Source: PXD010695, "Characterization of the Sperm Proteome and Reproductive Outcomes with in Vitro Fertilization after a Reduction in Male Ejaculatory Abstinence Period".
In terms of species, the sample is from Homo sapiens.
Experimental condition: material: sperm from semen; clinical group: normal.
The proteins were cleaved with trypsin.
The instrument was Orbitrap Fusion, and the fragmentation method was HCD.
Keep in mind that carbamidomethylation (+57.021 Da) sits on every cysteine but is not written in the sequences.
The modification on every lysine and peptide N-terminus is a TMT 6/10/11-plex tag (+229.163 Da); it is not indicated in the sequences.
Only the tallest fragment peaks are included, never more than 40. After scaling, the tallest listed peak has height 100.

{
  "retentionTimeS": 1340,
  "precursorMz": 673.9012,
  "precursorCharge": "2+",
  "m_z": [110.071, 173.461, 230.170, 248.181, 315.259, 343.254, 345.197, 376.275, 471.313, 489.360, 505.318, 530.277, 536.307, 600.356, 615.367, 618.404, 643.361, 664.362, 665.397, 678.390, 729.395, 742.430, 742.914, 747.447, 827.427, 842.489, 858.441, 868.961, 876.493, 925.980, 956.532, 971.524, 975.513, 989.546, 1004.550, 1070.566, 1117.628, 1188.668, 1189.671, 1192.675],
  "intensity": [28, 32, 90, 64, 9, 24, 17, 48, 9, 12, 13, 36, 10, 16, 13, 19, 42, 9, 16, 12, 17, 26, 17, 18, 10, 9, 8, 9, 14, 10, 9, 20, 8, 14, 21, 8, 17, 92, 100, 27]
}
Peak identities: whole tag 230.170, y1 376.275, b1 343.254, y6 1004.550, b6 971.524, y3 618.404, y4 747.447, b4 729.395, b3 600.356, y5 876.493, y2 505.318, b5 842.489, b2 471.313, a1 315.259
Rank 1: IQEELEK
Match probability: 0.55
Also possible: LQEELEK - 0.40
Neutral mass: 1345.788 Da